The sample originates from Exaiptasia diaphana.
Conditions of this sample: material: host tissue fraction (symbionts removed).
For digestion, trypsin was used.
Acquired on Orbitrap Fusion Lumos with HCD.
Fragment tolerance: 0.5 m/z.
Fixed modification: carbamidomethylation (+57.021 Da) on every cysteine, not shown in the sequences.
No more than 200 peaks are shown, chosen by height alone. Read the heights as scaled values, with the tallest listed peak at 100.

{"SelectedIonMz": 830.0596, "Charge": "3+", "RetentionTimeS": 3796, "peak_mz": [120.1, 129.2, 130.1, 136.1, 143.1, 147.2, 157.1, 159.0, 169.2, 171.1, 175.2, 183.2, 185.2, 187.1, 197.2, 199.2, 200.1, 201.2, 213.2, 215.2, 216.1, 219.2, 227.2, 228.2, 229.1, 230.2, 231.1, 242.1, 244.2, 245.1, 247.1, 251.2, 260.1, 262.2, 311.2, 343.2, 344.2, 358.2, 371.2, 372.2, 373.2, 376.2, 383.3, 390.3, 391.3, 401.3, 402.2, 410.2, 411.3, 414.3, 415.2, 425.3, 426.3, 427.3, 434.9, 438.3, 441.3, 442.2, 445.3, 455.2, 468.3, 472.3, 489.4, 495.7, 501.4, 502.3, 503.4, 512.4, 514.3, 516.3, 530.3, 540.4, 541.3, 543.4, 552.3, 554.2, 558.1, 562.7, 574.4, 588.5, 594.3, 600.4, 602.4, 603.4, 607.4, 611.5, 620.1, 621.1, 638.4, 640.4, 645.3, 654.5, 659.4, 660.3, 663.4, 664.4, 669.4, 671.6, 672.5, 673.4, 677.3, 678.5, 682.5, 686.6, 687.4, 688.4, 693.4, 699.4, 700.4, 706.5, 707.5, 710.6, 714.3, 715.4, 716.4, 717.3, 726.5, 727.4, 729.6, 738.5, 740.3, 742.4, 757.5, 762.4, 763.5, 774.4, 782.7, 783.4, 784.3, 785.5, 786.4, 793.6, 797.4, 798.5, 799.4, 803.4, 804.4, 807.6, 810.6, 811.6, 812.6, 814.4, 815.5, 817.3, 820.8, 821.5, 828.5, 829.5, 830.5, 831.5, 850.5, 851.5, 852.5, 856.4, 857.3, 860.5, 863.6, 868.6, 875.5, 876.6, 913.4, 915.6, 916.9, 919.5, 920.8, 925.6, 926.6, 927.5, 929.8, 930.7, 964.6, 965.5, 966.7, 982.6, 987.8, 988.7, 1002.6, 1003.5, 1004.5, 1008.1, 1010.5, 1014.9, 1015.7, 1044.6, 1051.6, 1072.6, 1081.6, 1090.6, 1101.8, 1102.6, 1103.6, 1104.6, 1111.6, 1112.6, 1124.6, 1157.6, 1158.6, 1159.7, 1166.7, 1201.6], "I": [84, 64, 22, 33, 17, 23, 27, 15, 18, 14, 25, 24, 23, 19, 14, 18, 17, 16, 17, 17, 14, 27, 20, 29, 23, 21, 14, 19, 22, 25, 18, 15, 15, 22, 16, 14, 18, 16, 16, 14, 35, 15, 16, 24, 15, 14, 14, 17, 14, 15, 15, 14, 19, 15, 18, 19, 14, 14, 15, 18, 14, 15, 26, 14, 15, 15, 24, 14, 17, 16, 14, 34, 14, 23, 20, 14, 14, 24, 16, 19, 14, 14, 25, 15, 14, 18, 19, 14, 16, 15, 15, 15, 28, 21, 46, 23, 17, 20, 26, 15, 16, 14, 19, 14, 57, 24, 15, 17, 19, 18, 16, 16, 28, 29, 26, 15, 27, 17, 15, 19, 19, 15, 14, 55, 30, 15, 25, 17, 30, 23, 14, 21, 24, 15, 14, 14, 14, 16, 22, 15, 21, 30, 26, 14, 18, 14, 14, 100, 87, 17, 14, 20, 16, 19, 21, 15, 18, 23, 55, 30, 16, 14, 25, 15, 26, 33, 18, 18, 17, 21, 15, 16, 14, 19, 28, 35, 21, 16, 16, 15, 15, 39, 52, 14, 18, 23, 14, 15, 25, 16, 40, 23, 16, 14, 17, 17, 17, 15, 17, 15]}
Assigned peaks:
120.1	imm(F)
129.2	y1-H2O
687.4	b5
875.5	y7
762.4	y6
663.4	y5
1103.6	y9
988.7	y8
540.4	b4
784.3	b6
876.6	y7 iso1
763.5	y6 iso1
503.4	y4
390.3	y3
688.4	b5 iso1
1104.6	y9 iso1
664.4	y5 iso1
147.2	y1
262.2	y2
1124.6	b9
807.6	b13(2+)
383.3	a3
913.4	b15(2+)
693.4	b11(2+)
1010.5	b8
541.3	b4 iso1
804.4	y13(2+)
Putative peptide: LCHEFPPENNFDILVCLQDK
Assignment confidence: secure, 99%
Competing matches: none
Mass error: +0.3 ppm | Matched intensity: 20% | Source protein: Golgi apparatus protein 1 (A0A913YS66) | Organism: Exaiptasia diaphana | Neutral mass: 2487.157 Da